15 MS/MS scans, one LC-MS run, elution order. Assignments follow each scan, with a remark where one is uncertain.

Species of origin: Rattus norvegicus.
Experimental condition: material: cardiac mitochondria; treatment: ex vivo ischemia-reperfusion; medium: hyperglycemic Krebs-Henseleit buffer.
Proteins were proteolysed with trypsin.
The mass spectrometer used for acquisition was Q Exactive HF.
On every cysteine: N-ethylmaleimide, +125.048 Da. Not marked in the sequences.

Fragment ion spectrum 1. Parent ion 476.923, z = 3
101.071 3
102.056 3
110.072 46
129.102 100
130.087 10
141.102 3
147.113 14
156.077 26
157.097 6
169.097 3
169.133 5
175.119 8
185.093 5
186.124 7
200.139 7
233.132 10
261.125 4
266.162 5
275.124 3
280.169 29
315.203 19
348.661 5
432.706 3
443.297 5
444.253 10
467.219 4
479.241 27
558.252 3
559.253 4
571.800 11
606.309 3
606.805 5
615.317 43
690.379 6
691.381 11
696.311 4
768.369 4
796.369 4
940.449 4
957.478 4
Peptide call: AKSGKPGEDVRER
Chance of being right: 0.90
Calculated monoisotopic mass: 1427.7481 Da
Stretches of unproven order: A1-K2, G4-K5, P6-D9, V10-E12
Assigned peaks:
y1	175.119
y4^2	280.169
y8	957.478
y8^2	479.241
y10^2	571.800
y11^2	615.317
b2	200.139
y8-17	940.449
y11-18^2	606.309
y11-17^2	606.805
immonium E	102.056

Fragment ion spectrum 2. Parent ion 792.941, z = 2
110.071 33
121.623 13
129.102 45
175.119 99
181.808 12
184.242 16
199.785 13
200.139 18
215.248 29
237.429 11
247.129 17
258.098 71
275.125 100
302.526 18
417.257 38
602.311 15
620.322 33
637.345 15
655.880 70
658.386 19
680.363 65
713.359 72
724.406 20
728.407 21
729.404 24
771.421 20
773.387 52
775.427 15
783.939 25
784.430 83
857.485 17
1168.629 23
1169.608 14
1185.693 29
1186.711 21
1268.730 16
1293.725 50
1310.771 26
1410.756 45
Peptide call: HHPSIRPTLEGGKR
Chance of being right: 0.90
Calculated monoisotopic mass: 1583.8645 Da
Stretches of unproven order: P3-R6, P7-E10, G11-K13
Assigned peaks:
y1	175.119
y4	417.257
y8	857.485
y12	1310.771
y12^2	655.880
y13^2	724.406
b2	275.125
b10	1168.629
b13	1410.756
y12-17	1293.725
a2	247.129
precursor-18^2	783.939
precursor-17^2	784.430
immonium H	110.071

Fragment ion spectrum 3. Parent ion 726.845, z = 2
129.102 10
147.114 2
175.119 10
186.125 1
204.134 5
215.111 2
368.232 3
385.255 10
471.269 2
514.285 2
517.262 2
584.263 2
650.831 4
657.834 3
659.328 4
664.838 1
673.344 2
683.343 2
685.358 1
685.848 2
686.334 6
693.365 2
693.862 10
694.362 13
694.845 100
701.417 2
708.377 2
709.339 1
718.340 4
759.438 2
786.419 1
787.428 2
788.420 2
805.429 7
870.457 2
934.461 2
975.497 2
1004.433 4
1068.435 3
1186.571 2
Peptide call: [+42.0106]-M[+15.9949]MNGRPGHEPLR
Chance of being right: 0.60
Lower-ranked matches: [+42.0106]-MM[+15.9949]NGRPGHEPLR 0.30
Assigned peaks (first sequence):
y1	175.119
y3	385.255
y6	708.377
y7	805.429
b9	1068.435
y3-17	368.232
b5-64	584.263
b9-64	1004.433
precursor-64^2	694.845

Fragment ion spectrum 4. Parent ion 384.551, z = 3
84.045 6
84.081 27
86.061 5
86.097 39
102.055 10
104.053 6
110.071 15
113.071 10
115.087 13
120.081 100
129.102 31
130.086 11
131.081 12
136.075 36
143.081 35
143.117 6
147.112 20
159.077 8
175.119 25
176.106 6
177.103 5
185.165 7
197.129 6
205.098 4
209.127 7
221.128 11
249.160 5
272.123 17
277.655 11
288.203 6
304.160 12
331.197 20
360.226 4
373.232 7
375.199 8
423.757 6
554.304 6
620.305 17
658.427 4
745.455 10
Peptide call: GTFTSGLKGGVK
Chance of being right: 0.99
Calculated monoisotopic mass: 1150.6346 Da
Stretches of unproven order: G1-T2, G6-K8, G9-V11
Assigned peaks:
y1	147.112
y4	360.226
y7	658.427
y8	745.455
y8^2	373.232
y9^2	423.757
b2	159.077
y1-18	129.102
y1-17	130.086
a2	131.081
immonium K-17	84.081
immonium L/I	86.097
immonium F	120.081

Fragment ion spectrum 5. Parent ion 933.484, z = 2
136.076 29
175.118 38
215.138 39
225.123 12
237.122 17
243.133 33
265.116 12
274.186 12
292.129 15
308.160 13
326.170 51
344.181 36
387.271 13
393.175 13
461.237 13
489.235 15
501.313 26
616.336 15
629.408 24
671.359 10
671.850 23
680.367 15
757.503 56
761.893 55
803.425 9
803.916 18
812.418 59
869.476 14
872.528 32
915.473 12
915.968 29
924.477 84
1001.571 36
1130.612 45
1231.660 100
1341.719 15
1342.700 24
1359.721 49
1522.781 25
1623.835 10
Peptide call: ELTYQTEEDKKNLVR
Chance of being right: 0.99
Calculated monoisotopic mass: 1864.9531 Da
Stretches of unproven order: E1-L2
Assigned peaks:
y1	175.118
y2	274.186
y3	387.271
y4	501.313
y5	629.408
y6	757.503
y7	872.528
y8	1001.571
y9	1130.612
y10	1231.660
y10^2	616.336
y11	1359.721
y11^2	680.367
y12	1522.781
y12^2	761.893
y13	1623.835
y13^2	812.418
b2	243.133
b3	344.181
y11-18	1341.719
y11-17	1342.700
y11-18^2	671.359
y11-17^2	671.850
b2-18	225.123
b3-18	326.170
b4-18	489.235
a2	215.138
precursor-18^2	924.477
TY-28 internal	237.122
TY internal	265.116
YQ internal	292.129
TYQ internal	393.175
immonium Y	136.076

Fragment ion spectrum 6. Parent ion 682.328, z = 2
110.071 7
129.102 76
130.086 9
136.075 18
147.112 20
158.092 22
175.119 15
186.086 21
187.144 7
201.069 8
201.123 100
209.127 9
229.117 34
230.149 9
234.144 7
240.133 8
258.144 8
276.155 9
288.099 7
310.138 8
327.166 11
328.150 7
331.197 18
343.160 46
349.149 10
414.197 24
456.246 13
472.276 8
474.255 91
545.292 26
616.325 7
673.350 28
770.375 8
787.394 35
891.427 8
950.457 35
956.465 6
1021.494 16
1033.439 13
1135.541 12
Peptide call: DINAYNGAAPTEK
Chance of being right: 0.99
Calculated monoisotopic mass: 1362.6416 Da
Stretches of unproven order: D1-I2, P10-T11
Assigned peaks:
y1	147.112
y2	276.155
y4	474.255
y5	545.292
y6	616.325
y7	673.350
y8	787.394
y9	950.457
y10	1021.494
y11	1135.541
b2	229.117
b3	343.160
b4	414.197
y1-18	129.102
y1-17	130.086
y2-18	258.144
y4-18	456.246
a2	201.123
NA-28 internal	158.092
NA internal	186.086
AAP internal	240.133
PTE-18 internal	310.138
PTE internal	328.150
NAY internal	349.149
immonium Y	136.075

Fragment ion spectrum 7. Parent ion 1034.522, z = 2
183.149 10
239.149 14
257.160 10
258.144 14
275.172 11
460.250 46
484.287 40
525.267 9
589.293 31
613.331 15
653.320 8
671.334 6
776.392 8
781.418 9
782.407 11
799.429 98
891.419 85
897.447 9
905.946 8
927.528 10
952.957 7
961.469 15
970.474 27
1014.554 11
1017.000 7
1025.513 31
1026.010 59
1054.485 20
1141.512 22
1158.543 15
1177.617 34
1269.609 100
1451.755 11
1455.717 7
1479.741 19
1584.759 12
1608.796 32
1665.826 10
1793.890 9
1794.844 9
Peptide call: VRIDEYDYSKPIEGQQK
Chance of being right: 0.99
Calculated monoisotopic mass: 2067.0273 Da
Stretches of unproven order: V1-D4, P11-I12
Assigned peaks:
y2	275.172
y4	460.250
y5	589.293
y7	799.429
y8	927.528
y9	1014.554
y10	1177.617
y12	1455.717
y13	1584.759
b4	484.287
b5	613.331
b6	776.392
b7	891.419
b8	1054.485
b9	1141.512
b10	1269.609
b12	1479.741
b13	1608.796
b14	1665.826
b15	1793.890
b15^2	897.447
b16^2	961.469
y2-18	257.160
y2-17	258.144
y7-18	781.418
y7-17	782.407
y15-18	1794.844
b2-17	239.149
b16-17^2	952.957
a12	1451.755
precursor-18^2	1025.513
precursor-17^2	1026.010
PIEGQ internal	525.267
PIEGQQ internal	653.320

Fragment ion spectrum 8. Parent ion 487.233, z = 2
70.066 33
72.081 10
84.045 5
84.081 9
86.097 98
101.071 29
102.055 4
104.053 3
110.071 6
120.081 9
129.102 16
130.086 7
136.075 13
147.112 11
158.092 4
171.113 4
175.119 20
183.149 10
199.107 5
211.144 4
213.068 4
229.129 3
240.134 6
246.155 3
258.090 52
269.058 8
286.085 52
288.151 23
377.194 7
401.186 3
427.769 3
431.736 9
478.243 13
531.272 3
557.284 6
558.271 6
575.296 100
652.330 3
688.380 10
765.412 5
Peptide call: GCIPTMAR
Chance of being right: 0.99
Calculated monoisotopic mass: 972.4521 Da
Stretches of unproven order: G1-C2
Assigned peaks:
y1	175.119
y2	246.155
y3	377.194
y4	478.243
y5	575.296
y5^2	288.151
y6	688.380
b2	286.085
y1-17	158.092
y2-17	229.129
y5-18	557.284
y5-17	558.271
a2	258.090
PT-28 internal	171.113
IP-28 internal	183.149
PT internal	199.107
IP internal	211.144
PTMA internal	401.186
immonium P	70.066
immonium L/I	86.097
immonium M	104.053

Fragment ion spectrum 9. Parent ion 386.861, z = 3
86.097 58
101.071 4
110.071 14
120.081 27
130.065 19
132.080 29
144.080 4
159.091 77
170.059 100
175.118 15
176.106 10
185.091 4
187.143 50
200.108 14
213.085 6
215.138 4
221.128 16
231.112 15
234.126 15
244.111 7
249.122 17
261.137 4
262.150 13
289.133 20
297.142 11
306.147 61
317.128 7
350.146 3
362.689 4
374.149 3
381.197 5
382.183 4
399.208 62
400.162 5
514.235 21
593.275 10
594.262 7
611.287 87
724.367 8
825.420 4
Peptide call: WFTIPDHSR
Chance of being right: 0.99
Calculated monoisotopic mass: 1157.5618 Da
Stretches of unproven order: W1-F2
Assigned peaks:
y1	175.118
y2	262.150
y3	399.208
y3^2	200.108
y4	514.235
y5	611.287
y5^2	306.147
y6	724.367
y6^2	362.689
y7	825.420
y3-18	381.197
y3-17	382.183
y5-18	593.275
y5-17	594.262
y5-18^2	297.142
PD-28 internal	185.091
TI-28 internal	187.143
PD internal	213.085
TI internal	215.138
FT-28 internal	221.128
FT-18 internal	231.112
FT internal	249.122
PDH internal	350.146
immonium L/I	86.097
immonium H	110.071
immonium F	120.081
immonium W	159.091

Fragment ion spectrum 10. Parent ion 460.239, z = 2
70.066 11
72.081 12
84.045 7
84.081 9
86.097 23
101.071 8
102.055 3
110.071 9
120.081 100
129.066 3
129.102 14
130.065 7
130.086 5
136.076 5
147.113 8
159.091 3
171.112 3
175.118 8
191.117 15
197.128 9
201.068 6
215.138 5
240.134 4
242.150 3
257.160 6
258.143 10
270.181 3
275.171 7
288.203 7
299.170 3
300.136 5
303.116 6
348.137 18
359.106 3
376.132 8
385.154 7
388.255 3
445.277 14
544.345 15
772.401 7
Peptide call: FCVGLQK
Chance of being right: 0.99
Calculated monoisotopic mass: 918.4633 Da
Stretches of unproven order: none
Assigned peaks:
y1	147.113
y2	275.171
y3	388.255
y4	445.277
y5	544.345
y6	772.401
b2	376.132
y1-18	129.102
y1-17	130.086
y2-18	257.160
y2-17	258.143
a2	348.137
GL internal	171.112
LQ internal	242.150
VGL internal	270.181
GLQ internal	299.170
CVG internal	385.154
immonium V	72.081
immonium Q-17	84.045
immonium K-17	84.081
immonium L/I	86.097
immonium Q	101.071
immonium F	120.081

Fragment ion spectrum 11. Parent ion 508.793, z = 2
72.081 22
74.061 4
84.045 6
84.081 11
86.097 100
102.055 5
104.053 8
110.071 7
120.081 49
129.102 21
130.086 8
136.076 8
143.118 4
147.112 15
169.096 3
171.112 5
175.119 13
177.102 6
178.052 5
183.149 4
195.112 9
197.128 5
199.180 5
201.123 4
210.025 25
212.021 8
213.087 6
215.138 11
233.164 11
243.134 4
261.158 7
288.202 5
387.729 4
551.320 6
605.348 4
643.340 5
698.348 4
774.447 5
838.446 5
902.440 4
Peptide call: FLLPVNEGK
Chance of being right: 0.65
Assigned peaks:
y1	147.112
y6	643.340
b2	261.158
y1-18	129.102
y1-17	130.086
a2	233.164
PV internal	197.128
immonium V	72.081
immonium E-18	84.045
immonium K-17	84.081
immonium L/I	86.097
immonium E	102.055
immonium F	120.081

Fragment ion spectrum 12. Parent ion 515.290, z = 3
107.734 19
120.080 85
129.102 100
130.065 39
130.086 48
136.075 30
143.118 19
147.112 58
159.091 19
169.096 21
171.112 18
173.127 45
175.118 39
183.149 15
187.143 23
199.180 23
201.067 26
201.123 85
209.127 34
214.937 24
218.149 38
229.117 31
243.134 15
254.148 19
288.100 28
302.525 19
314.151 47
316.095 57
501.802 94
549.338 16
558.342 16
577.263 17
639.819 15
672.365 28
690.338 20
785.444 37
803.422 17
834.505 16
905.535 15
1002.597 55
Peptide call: LSCLPAFKDLIAK
Chance of being right: 0.99
Calculated monoisotopic mass: 1542.8480 Da
Stretches of unproven order: L1-S2, F7-I11
Assigned peaks:
y1	147.112
y2	218.149
y7	834.505
y8	905.535
y9	1002.597
y9^2	501.802
y10^2	558.342
y11^2	672.365
b2	201.123
y1-18	129.102
y1-17	130.086
y10-18^2	549.338
a2	173.127
PA internal	169.096
DL internal	229.117
SC-28 internal	288.100
SC internal	316.095
immonium F	120.080

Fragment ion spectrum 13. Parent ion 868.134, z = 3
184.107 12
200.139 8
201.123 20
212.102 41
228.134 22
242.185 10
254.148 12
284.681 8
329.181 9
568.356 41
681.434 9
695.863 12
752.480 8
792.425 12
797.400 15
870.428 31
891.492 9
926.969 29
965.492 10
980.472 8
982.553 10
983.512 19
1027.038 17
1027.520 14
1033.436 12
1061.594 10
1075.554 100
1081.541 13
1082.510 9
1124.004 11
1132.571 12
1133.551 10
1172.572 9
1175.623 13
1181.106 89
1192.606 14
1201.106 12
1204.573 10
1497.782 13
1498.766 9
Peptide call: LKPNPSLLFSDVYQEMPAQLRR
Chance of being right: 0.90
Calculated monoisotopic mass: 2601.3737 Da
Stretches of unproven order: L1-K2, F9-D11, V12-R22
Assigned peaks:
y11^2	695.863
y14^2	870.428
y15^2	926.969
y16^2	983.512
y17^2	1027.038
y18^2	1075.554
y19^2	1132.571
y20^2	1181.106
b2	242.185
PN-28 internal	184.107
SL internal	201.123
PN internal	212.102

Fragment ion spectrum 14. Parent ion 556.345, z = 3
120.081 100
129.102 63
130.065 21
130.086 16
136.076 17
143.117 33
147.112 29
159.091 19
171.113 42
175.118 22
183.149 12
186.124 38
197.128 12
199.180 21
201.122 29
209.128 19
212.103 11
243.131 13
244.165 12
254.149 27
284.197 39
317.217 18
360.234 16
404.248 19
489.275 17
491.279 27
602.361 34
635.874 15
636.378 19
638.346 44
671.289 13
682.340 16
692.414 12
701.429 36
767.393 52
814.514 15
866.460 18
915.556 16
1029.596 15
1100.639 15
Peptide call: LGLLGLANTLVIEGRK
Chance of being right: 0.99
Calculated monoisotopic mass: 1666.0141 Da
Stretches of unproven order: L1-G2, G5-L6, G14-R15
Assigned peaks:
y1	147.112
y3	360.234
y4	489.275
y5	602.361
y6	701.429
y7	814.514
y8	915.556
y9	1029.596
y10	1100.639
y12^2	635.874
y13^2	692.414
b2	171.113
b3	284.197
y1-18	129.102
y1-17	130.086
a2	143.117
y12^2+i	636.378

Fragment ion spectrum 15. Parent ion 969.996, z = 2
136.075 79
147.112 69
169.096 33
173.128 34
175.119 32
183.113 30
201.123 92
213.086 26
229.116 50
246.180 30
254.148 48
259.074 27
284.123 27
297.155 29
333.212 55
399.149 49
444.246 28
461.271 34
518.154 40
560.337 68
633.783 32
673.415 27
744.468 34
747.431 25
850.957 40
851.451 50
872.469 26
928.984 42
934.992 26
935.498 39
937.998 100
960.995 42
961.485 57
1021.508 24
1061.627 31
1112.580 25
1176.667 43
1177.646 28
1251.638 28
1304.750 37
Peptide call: EM[+15.9949]SGDVKDAFVAIVQSVK
Chance of being right: 0.99
Calculated monoisotopic mass: 1937.9768 Da
Stretches of unproven order: E1-V6, A9-V11
Assigned peaks:
y1	147.112
y2	246.180
y3	333.212
y4	461.271
y5	560.337
y6	673.415
y7	744.468
y10	1061.627
y11	1176.667
y12	1304.750
b12^2	633.783
y4-17	444.246
b2-64	213.086
b2-18	259.074
b5-18	518.154
precursor-64^2	937.998
precursor-18^2	960.995
precursor-17^2	961.485